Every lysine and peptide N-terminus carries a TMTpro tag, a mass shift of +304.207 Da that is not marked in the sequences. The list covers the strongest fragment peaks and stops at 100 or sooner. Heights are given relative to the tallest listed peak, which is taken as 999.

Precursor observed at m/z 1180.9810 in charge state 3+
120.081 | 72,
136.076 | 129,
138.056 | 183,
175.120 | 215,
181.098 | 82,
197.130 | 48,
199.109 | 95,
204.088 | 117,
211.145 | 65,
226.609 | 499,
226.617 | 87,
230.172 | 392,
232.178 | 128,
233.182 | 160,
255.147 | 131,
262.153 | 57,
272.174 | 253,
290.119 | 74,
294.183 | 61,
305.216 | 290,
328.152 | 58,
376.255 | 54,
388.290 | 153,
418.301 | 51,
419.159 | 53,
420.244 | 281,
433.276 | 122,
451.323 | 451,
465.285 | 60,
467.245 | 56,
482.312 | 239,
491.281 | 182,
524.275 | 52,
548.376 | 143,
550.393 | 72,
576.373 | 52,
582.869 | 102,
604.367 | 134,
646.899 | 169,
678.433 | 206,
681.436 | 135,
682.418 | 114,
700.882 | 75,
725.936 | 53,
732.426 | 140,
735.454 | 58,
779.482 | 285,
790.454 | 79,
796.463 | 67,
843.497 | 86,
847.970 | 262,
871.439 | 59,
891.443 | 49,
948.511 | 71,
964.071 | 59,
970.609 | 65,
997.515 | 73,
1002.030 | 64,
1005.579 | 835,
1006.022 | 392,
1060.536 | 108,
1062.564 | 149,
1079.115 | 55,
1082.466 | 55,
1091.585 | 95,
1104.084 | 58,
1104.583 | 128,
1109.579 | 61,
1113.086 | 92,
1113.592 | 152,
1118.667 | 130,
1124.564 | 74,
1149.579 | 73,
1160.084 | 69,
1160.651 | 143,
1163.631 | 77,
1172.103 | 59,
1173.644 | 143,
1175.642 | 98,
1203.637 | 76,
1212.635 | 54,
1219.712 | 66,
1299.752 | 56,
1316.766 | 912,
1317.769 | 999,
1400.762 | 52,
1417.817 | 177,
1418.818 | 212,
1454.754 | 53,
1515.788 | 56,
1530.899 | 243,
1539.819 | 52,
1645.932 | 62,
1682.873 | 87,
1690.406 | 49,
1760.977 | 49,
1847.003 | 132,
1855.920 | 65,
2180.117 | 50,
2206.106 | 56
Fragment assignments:
175.12,y1 +R
272.17,y2 +P
482.31,y4 +PL
678.43,y6 +PV
779.48,y7 +T
1005.58,y9 +PE
1118.67,y10 +L
1219.71,y11 +T
1316.77,y12 +P
1417.82,y13 +T
1530.90,y14 +L
1645.93,y15 +D
1847.00,y17 +SN
420.24,b1 +D
491.28,b2 +A
604.37,b3 +I
732.43,b4 +Q
582.87,b5 2+ +K
646.90,b6 2+ +Q
682.42,b7 2+ +A
725.94,b8 2+ +S
790.45,b9 2+ +E
847.97,b10 2+ +D
948.51,b12 2+ +SN
1006.02,b13 2+ +D
1062.56,b14 2+ +L
1113.09,b15 2+ +T
255.15,y2-NH3
465.29,y4-NH3
997.52,b13-NH3 2+
1104.08,b15-H2O 2+
1104.58,b15-NH3 2+
576.37,a3
181.10,internal TP-H2O
197.13,internal PV
199.11,internal TP
211.15,internal LP
294.18,internal PVP
328.15,internal PET
524.28,internal PETPV
305.22,tag ion
1113.59,b15 2+ isotope
1317.77,y12 isotope
1418.82,y13 isotope
Assignment: DAIQKQASEDSNDLTPTLPETPVPLPR (confident)
Modifications: only the fixed ones
Calculated mass: 3539.8968 Da
Mass error: +6.9 ppm
Backbone bonds with an ion: 22 of 26
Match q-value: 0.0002
Species: Mus musculus
Observed mass: 3539.921 Da
Order not fixed by the main ion series: S11-N12, P19-E20, P22-V23, P24-L25

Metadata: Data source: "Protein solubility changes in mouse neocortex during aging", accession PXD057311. Source organism: Mus musculus. Sample conditions: run type: fraction series; material: neocortex; fraction: basic pH fraction 64. Proteolysis was carried out with trypsin. Fragmentation was carried out by HCD, with Orbitrap Exploris 480 as the instrument.